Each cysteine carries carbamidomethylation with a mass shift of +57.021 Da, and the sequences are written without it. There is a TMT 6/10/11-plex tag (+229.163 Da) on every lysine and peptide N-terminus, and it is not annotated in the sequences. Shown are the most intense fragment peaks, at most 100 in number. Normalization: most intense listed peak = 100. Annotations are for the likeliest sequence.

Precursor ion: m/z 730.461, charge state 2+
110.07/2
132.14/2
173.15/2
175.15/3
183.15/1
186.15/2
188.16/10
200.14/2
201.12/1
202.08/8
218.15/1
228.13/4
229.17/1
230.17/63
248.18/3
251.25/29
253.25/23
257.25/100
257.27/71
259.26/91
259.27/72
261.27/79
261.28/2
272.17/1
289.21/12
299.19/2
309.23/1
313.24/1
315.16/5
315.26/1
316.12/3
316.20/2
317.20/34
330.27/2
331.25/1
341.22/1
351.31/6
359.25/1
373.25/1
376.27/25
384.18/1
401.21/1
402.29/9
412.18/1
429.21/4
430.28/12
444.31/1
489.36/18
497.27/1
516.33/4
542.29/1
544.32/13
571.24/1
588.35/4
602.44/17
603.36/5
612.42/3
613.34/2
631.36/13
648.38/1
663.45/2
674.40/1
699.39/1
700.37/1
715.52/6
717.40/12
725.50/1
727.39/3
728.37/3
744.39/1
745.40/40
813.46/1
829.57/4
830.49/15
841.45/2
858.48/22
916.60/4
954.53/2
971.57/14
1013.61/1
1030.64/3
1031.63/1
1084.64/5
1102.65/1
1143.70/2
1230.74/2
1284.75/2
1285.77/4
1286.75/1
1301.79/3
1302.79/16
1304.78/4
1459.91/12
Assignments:
- y1, 376.27
- y2, 489.36
- y3, 602.44
- y4, 715.52
- y5, 829.57
- y6, 916.60
- y7, 1030.64
- b1, 317.20
- b2, 430.28
- b3, 544.32
- b4, 631.36
- b5, 745.40
- b6, 858.48
- b7, 971.57
- b8, 1084.64
- y1-NH3, 359.25
- y7-NH3, 1013.61
- b4-H2O, 613.34
- b5-H2O, 727.39
- b5-NH3, 728.37
- b6-NH3, 841.45
- b7-NH3, 954.53
- a1, 289.21
- a2, 402.29
- a3, 516.33
- a4, 603.36
- a5, 717.40
- a6, 830.49
- precursor, 1459.91
- int INS, 315.16
- int NSN, 316.12
- int NIL, 341.22
- int INSN, 429.21
- cleaved tag, 230.17
Proposed peptide: SINSNILLK
Posterior probability: 99%
Monoisotopic mass: 1458.9176 Da; Residues the ladder does not order: none

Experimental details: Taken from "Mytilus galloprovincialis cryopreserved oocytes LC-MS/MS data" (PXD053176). The sample under study is from Mytilus galloprovincialis. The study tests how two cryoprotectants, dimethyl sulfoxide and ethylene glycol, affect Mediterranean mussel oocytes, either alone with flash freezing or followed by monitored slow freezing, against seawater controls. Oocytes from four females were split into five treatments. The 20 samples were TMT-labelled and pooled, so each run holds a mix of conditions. Sample details: material: oocytes; multiplexed conditions: seawater control, DMSO 1.5 M, ethylene glycol 1.5 M, each cryoprotectant with flash freezing or monitored slow freezing; fraction: 7. The digest was prepared with trypsin. Note that the instrument was LTQ Orbitrap Elite.